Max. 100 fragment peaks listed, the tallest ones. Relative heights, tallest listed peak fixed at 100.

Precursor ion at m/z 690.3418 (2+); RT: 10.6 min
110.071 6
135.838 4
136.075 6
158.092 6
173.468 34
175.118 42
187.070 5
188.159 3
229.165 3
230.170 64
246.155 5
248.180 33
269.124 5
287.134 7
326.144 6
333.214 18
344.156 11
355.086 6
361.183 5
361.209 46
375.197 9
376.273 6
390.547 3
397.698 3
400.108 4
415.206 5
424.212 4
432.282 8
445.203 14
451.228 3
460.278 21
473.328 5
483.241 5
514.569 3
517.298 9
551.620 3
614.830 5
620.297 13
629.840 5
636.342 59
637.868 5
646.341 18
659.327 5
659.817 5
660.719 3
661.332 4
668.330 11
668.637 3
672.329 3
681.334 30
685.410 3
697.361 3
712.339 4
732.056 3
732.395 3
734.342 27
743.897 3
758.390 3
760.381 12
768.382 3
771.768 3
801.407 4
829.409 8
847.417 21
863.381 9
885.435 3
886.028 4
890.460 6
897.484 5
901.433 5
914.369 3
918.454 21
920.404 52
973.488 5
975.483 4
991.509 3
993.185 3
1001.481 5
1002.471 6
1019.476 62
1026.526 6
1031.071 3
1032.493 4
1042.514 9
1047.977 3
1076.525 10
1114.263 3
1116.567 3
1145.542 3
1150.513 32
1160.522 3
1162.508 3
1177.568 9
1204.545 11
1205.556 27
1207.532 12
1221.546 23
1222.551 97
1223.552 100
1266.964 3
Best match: [+229.1629]-MVGENSATGER (high, 99%)
Molecular formula: C52[13C]4H95N16[15N]O21S | Monoisotopic mass: 1378.6714 Da | Precursor error: -1.7 ppm | Explained intensity: 48% | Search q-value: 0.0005 | Observed mass: 1378.669 Da | Order not shown by the fragments: none
Fragment assignments:
m/z 175.118: y1
m/z 361.183: y3
m/z 620.297: y6
m/z 734.342: y7
m/z 863.381: y8
m/z 920.404: y9
m/z 1019.476: y10
m/z 361.209: b1
m/z 460.278: b2
m/z 517.298: b3
m/z 646.341: b4
m/z 760.381: b5
m/z 847.417: b6
m/z 918.454: b7
m/z 1076.525: b9
m/z 1205.556: b10
m/z 158.092: y1-NH3
m/z 287.134: y2-NH3
m/z 344.156: y3-NH3
m/z 445.203: y4-NH3
m/z 829.409: b6-H2O
m/z 901.433: b7-NH3
m/z 1001.481: b8-H2O
m/z 1002.471: b8-NH3
m/z 333.214: a1
m/z 432.282: a2
m/z 890.460: a7
m/z 1177.568: a10
m/z 681.334: precursor-H2O(2+)
m/z 187.070: internal-GE
m/z 230.170: intact tag

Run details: The specimen is from Thermochaetoides thermophila. Conditions of this sample: strain: CGMCC 3.17990; material: mycelium; medium: CCM medium; time: 3 days growth; temperature: 30, 50 and 55 °C mixed in one TMT set; fraction: 5. Digest: trypsin. Instrument: Q Exactive Plus (fragmentation by HCD).